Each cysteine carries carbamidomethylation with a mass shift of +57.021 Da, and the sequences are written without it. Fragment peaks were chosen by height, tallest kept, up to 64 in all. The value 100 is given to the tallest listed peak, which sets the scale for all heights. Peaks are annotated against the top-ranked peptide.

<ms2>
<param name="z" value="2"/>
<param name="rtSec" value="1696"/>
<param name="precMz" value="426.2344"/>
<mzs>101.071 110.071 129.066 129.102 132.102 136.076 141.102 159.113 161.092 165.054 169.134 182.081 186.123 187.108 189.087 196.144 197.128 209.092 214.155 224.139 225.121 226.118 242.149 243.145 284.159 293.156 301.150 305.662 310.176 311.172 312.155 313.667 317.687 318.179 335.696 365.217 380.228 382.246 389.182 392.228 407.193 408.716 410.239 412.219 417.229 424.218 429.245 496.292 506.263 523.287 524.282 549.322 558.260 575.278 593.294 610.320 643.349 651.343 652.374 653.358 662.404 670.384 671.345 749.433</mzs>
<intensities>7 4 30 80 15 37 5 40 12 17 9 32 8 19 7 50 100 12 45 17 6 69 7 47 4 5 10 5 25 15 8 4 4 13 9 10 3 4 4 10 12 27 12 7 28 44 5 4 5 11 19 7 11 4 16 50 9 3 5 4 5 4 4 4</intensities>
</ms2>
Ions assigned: 182.081 (y_1) | 310.176 (y_2) | 424.218 (y_3) | 523.287 (y_4) | 610.320 (y_5) | 305.662 (y_5²⁺) | 242.149 (b_2) | 670.384 (b_6) | 335.696 (b_6²⁺) | 407.193 (y_3-NH3) | 506.263 (y_4-NH3) | 593.294 (y_5-NH3) | 224.139 (b_2-H2O) | 225.121 (b_2-NH3) | 311.172 (b_3-H2O) | 312.155 (b_3-NH3) | 410.239 (b_4-H2O) | 524.282 (b_5-H2O) | 652.374 (b_6-H2O) | 653.358 (b_6-NH3) | 101.071 (a_1) | 214.155 (a_2) | 417.229 (precursor-H2O²⁺) | 301.150 (int. SVN) | 429.245 (int. SVNK) | 136.076 (imm(Y))
Putative peptide: QISVNKY - firm, 99%
Molecular formula: C38H62N10O12; Monoisotopic mass: 850.4549 Da; Mass error: -0.7 ppm; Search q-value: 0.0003; From protein: Fibrinogen beta chain (FGB, P02675); Order not shown by the fragments: Q1-I2

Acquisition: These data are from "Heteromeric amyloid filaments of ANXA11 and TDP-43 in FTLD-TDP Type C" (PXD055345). This sample is of Homo sapiens origin. Conditions of this sample: material: prefrontal cortex, sarkosyl-insoluble filament extract; clinical group: FTLD-TDP type C; extract: sarkosyl-insoluble, chymotrypsin digest; fraction: 1. Protease for the digest: chymotrypsin. MS2 spectra: HCD, acquired on Q Exactive Plus.